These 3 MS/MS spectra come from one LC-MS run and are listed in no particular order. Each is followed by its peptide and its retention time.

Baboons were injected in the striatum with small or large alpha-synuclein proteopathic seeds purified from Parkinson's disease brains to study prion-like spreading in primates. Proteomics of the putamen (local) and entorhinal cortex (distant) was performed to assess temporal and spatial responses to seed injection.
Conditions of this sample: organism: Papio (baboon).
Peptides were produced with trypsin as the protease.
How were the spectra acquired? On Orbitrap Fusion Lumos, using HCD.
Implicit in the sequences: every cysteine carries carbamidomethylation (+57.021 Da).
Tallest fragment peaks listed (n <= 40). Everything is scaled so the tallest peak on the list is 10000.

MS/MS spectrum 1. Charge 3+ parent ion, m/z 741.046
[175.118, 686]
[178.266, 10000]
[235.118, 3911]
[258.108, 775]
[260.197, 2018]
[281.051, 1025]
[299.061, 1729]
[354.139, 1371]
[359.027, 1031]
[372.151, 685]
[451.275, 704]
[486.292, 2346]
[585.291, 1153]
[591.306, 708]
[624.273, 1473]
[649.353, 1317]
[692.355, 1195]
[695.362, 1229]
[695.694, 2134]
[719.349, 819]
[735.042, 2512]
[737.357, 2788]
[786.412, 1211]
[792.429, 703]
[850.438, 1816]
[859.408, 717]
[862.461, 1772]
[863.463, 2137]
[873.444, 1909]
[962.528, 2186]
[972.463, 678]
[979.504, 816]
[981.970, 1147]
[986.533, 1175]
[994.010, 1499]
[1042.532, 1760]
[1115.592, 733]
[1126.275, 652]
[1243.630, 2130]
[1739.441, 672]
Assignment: HPSTSNLLQEQISHYPEIK, probability 0.99
Assignments: 235.118 -> b2 | 258.108 -> int. QE | 260.197 -> y2 | 486.292 -> y4 | 624.273 -> b6 | 649.353 -> y5 | 695.362 -> y18 3+ | 695.694 -> y18 3+ isotope | 719.349 -> b7-H2O | 735.042 -> p-H2O 3+ | 737.357 -> b7 | 786.412 -> y6 | 850.438 -> b8 | 859.408 -> b15-H2O 2+ | 873.444 -> y7 | 972.463 -> b17-H2O 2+ | 986.533 -> y8 | 994.010 -> y17 2+ | 1042.532 -> y18 2+ | 1243.630 -> y10
Recorded at 47.3 min

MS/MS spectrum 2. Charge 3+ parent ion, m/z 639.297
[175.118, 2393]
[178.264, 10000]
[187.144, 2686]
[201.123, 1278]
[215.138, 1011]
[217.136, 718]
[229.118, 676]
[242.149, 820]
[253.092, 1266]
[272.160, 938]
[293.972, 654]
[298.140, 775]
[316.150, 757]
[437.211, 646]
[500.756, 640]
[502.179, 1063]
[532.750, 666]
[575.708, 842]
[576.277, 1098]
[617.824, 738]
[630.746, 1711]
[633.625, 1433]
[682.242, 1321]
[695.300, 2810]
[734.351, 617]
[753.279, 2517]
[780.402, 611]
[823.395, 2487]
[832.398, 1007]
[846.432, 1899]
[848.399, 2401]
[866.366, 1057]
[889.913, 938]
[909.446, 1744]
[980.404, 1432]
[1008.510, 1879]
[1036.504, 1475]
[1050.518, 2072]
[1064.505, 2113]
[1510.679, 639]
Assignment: HDNAEDALNLKEEFDR, probability 0.99
Assignments: 175.118 -> y1 | 253.092 -> b2 | 437.211 -> y3 | 617.824 -> y10 2+ | 633.625 -> p-NH3 3+ | 682.242 -> b6 | 695.300 -> y5 | 753.279 -> b7 | 823.395 -> y6 | 832.398 -> y14 2+ | 866.366 -> b8 | 889.913 -> y15 2+ | 980.404 -> b9 | 1050.518 -> y8
Recorded at 44.2 min

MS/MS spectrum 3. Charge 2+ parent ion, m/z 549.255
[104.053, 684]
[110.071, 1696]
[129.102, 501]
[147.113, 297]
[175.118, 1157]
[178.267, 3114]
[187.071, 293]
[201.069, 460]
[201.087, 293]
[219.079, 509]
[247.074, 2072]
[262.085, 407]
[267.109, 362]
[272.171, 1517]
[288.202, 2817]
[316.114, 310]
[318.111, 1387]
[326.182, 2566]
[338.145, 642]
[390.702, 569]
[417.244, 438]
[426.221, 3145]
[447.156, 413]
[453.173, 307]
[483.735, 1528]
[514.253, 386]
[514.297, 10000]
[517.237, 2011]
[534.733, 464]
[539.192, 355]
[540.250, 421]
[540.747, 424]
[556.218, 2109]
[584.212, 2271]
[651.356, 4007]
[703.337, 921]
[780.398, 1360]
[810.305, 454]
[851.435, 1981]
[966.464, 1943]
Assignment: MDAEHPELR, probability 0.99
Assignments: 104.053 -> Imm-M | 110.071 -> Imm-H | 175.118 -> y1 | 187.071 -> int. DA | 201.087 -> int. AE | 219.079 -> a2 | 247.074 -> b2 | 267.109 -> int. EH | 288.202 -> y2 | 316.114 -> int. DAE | 318.111 -> b3 | 326.182 -> y5 2+ | 338.145 -> int. AEH | 390.702 -> y6 2+ | 417.244 -> y3 | 426.221 -> y7 2+ | 447.156 -> b4 | 453.173 -> int. DAEH | 483.735 -> y8 2+ | 514.297 -> y4 | 540.250 -> p-H2O 2+ | 540.747 -> p-NH3 2+ | 556.218 -> a5 | 584.212 -> b5 | 651.356 -> y5 | 780.398 -> y6 | 810.305 -> b7 | 851.435 -> y7 | 966.464 -> y8
Recorded at 25.5 min